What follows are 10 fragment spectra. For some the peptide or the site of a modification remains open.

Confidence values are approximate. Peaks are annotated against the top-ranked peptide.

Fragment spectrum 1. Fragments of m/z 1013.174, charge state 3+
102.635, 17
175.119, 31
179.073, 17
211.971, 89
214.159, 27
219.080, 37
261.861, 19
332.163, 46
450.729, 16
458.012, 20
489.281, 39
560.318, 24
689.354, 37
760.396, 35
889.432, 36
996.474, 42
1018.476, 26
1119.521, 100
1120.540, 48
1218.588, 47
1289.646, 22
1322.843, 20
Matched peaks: {"y1 +R": 175.119, "y4 +SLN": 489.281, "y5 +A": 560.318, "y6 +E": 689.354, "y7 +A": 760.396, "y8 +E": 889.432, "y9 +E": 1018.476, "y10 +T": 1119.521, "y11 +V": 1218.588, "y12 +A": 1289.646, "b2 +AM[Oxidation]": 219.080, "b3 +I": 332.163}
Peptide: AM[Oxidation]ILAEKETDITALMTAVTEEAEASLNR [0.90]
Mods: oxidation on M2
Chemical formula: C127H217N33O48S2
Matched intensity: 60%
Bonds covered: 12 of 27
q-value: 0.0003
Source protein: Protein YloV (yloV, O34751)
Order not fixed by the main ion series: A1-M2, L4-T16, S25-N27

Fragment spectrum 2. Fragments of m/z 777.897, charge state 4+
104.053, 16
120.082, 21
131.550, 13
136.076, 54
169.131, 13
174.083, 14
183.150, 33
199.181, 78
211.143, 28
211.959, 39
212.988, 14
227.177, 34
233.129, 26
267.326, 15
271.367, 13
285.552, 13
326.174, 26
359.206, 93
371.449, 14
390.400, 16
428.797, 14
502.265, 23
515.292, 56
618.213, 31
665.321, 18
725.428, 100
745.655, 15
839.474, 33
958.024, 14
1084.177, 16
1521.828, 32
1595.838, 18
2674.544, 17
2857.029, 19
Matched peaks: {"y3 +PSR": 359.206, "y5 +GV": 515.292, "y7 +PL": 725.428, "y8 +N": 839.474, "b2 +IL": 227.177, "a2": 199.181, "int. LP-CO": 183.150, "int. LP": 211.143, "int. LPD": 326.174, "immonium M": 104.053, "immonium Y": 136.076}
Peptide: ILPEEDMPYLPDGTPIDIM[Oxidation]LNPLGVPSR [0.30]; or ILPEEDM[Oxidation]PYLPDGTPIDIMLNPLGVPSR [0.30]
Too few site-determining ions to place the modification firmly.

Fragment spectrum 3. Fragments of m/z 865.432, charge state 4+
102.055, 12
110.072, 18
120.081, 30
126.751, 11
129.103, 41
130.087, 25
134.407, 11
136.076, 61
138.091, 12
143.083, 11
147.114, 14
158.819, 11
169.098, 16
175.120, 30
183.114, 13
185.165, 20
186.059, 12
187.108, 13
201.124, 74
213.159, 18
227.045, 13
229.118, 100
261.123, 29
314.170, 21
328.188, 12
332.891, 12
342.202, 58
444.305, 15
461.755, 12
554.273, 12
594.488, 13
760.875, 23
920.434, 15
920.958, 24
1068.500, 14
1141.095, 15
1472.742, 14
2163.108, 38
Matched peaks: {"y1 +R": 175.120, "y3 +RL": 444.305, "y13++": 760.875, "y19": 2163.108, "b2 +ID": 229.118, "b3 +I": 342.202, "a2": 201.124, "int. IV-CO": 185.165, "int. IV": 213.159, "int. DIV": 328.188, "immonium E": 102.055, "immonium H": 110.072, "immonium Y": 136.076}
Peptide: IDIVTDQTSAHDPLIGYVPEGYSLDEADRLR [0.60]

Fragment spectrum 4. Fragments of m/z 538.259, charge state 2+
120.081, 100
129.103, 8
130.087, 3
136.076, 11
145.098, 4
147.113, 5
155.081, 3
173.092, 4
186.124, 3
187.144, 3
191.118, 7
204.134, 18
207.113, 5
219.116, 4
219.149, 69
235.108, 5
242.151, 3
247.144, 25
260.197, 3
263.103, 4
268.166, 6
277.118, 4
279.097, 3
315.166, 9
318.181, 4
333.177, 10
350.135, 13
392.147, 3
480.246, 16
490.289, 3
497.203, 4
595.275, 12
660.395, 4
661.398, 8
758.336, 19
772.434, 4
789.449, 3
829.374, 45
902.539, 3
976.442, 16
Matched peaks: {"y1 +K": 147.113, "y2 +G": 204.134, "y3 +E": 333.177, "y4 +F": 480.246, "y5 +D": 595.275, "y6 +Y": 758.336, "y7 +A": 829.374, "y8 +F": 976.442, "b2 +VF": 247.144, "b3 +A": 318.181, "y1-H2O": 129.103, "y1-NH3": 130.087, "y2-H2O": 186.124, "y3-H2O": 315.166, "a2": 219.149, "int. AY-CO": 207.113, "int. AY": 235.108, "int. DF": 263.103, "int. FE": 277.118, "int. YD": 279.097, "int. AYD": 350.135, "int. DFE": 392.147, "int. FAYD": 497.203, "immonium F": 120.081, "immonium Y": 136.076}
Peptide: VFAYDFEGK [0.99]
Mods: none
Chemical formula: C52H70N10O15
Matched intensity: 87%
Bonds covered: 8 of 8
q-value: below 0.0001
Order not fixed by the main ion series: none

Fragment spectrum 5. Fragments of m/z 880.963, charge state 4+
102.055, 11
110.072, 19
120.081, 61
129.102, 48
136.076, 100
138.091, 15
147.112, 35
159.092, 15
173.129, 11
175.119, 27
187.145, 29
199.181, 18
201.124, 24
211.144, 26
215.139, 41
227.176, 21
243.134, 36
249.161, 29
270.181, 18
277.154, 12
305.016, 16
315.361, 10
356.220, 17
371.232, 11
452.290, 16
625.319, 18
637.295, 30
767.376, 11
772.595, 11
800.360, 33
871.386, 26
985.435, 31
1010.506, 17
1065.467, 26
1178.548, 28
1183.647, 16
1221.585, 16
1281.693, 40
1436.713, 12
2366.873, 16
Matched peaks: {"y1 +K": 147.112, "y5": 637.295, "y6 +Y": 800.360, "y7 +A": 871.386, "y8 +N": 985.435, "y12": 1436.713, "b2 +LE": 243.134, "b3 +I": 356.220, "b12": 1281.693, "y1-H2O": 129.102, "a2": 215.139, "int. II-CO": 199.181, "int. PL": 211.144, "int. II": 227.176, "int. IY-CO": 249.161, "int. GVL": 270.181, "int. IY": 277.154, "immonium E": 102.055, "immonium Y": 136.076}
Peptide: LEIINGLKEDGVLIYIGDEPLLQNAYSC[+71.0371]QTK [0.90]
Source protein: UDP-N-acetylmuramoyl-tripeptide--D-alanyl-D-alanine ligase (murF, P96613)

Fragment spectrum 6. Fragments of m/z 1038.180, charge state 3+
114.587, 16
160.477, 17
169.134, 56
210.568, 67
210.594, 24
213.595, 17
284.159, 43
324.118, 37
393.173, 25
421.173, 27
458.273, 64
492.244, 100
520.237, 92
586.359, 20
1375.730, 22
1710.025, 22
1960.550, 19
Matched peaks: {"y4": 458.273, "y5 +K": 586.359, "b3 +[Gln->pyro-Glu]-QPD": 324.118, "b4 +P": 421.173, "b5 +V": 520.237, "a4": 393.173, "a5": 492.244, "int. PVS": 284.159}
Peptide: [Gln->pyro-Glu]-QPDPVLQQMEQEYSAAITTNDALKPVSR [0.60]

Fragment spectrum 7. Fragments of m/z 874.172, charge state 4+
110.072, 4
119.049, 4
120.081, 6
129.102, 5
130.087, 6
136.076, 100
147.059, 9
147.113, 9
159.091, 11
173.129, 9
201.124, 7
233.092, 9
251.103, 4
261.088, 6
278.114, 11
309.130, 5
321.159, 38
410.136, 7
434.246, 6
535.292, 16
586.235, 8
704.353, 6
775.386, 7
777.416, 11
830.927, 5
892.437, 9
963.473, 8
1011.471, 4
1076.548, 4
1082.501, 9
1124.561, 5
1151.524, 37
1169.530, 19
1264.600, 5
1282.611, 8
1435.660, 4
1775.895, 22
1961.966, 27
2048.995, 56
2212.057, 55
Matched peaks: {"y1 +K": 147.113, "y2 +C[+71.0371]": 321.159, "y3 +L": 434.246, "y4 +T": 535.292, "y6 +LE": 777.416, "y7 +D": 892.437, "y8 +A": 963.473, "y9 +L": 1076.548, "y14++": 830.927, "y15 +D": 1775.895, "y16 +W": 1961.966, "y17 +S": 2048.995, "y18 +Y": 2212.057, "b2 +YN": 278.114, "b6": 586.235, "b11": 1011.471, "b12 +A": 1082.501, "b13 +S": 1169.530, "b14 +I": 1282.611, "y1-H2O": 129.102, "y1-NH3": 130.087, "b2-NH3": 261.088, "b13-H2O": 1151.524, "b14-H2O": 1264.600, "int. SI-CO": 173.129, "int. SI": 201.124, "int. YS-H2O": 233.092, "int. YS": 251.103, "int. GGGH": 309.130, "immonium H": 110.072, "immonium Y": 136.076, "immonium W": 159.091}
Peptide: YNGGGHPLASGASIYSWDEADRILADLETLC[+71.0371]K [0.90]
Source protein: Bifunctional oligoribonuclease and PAP phosphatase NrnA (nrnA, O34600)

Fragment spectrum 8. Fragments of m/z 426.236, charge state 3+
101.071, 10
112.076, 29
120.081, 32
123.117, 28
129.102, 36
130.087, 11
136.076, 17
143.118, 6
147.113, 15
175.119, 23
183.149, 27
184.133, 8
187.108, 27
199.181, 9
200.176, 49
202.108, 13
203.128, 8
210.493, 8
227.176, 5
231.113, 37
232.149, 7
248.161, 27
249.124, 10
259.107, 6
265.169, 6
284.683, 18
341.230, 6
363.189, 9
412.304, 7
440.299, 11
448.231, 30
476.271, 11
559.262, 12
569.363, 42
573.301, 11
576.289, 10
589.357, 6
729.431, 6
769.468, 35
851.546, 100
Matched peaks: {"y1 +K": 147.113, "b3 +RLA": 341.230, "b4 +V": 440.299, "b7 +LSE": 769.468, "y1-H2O": 129.102, "y1-NH3": 130.087, "a4": 412.304}
Peptide: RLAVLSEDVM[Oxidation]K [0.90]
Mods: oxidation on M10
Chemical formula: C54H97N15O18S
Matched intensity: 16%
Bonds covered: 4 of 10
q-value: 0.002
Source protein: Phosphoglucomutase (pgcA, P18159)
Order not fixed by the main ion series: R1-A3, L5-E7, D8-M10

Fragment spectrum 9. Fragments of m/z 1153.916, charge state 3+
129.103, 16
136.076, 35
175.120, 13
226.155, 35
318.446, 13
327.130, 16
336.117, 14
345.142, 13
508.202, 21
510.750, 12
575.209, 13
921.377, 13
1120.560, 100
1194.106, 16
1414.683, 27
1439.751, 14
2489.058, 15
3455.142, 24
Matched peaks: {"y1 +R": 175.120, "y9": 1120.560, "y11 +FF": 1414.683, "b3 +YGD": 336.117, "b5 +TA": 508.202, "int. PK": 226.155, "int. GDTA": 345.142, "immonium Y": 136.076}
Peptide: YGDTAVLSTATASKEPKPLDFFPLTVNYEER [0.60]

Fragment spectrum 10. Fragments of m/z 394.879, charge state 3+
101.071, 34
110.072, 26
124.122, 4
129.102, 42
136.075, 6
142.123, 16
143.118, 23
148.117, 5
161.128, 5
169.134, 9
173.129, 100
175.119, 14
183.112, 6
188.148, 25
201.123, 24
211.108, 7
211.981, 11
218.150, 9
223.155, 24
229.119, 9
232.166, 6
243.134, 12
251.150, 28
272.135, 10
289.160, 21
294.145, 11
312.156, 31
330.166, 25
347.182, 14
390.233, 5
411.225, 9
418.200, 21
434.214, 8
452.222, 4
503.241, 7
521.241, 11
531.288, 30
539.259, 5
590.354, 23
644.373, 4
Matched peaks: {"y1 +R": 175.119, "y2 +N": 289.160, "y3 +E": 418.200, "y4 +L": 531.288, "y5 +L": 644.373, "b2 +HI": 251.150, "b4 +NS": 452.222, "b5 +S": 539.259, "y2-NH3": 272.135, "b3-H2O": 347.182, "b4-H2O": 434.214, "b5-H2O": 521.241, "a2": 223.155, "immonium H": 110.072}
Peptide: HINSSLLENR [0.99]
Mods: none
Chemical formula: C49H83N17O17
Matched intensity: 32%
Bonds covered: 7 of 9
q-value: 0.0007
Source protein: Uncharacterized protein YydD (yydD, Q45598)
Order not fixed by the main ion series: H1-I2, N3-S4

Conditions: This one is from Bacillus subtilis subsp. subtilis str. 168. The study maps protein–protein interactions in Bacillus subtilis by combining in-cell crosslinking MS, co-fractionation MS and AlphaFold-Multimer structure prediction. In this co-fractionation dataset, lysates of cells crosslinked in vivo with DSSO and of untreated cells (three replicates each) were separated by size exclusion chromatography and fractions analysed by label-free LC-MS/MS to compare co-elution profiles. Protease for the digest: trypsin. Source instrument: Q Exactive.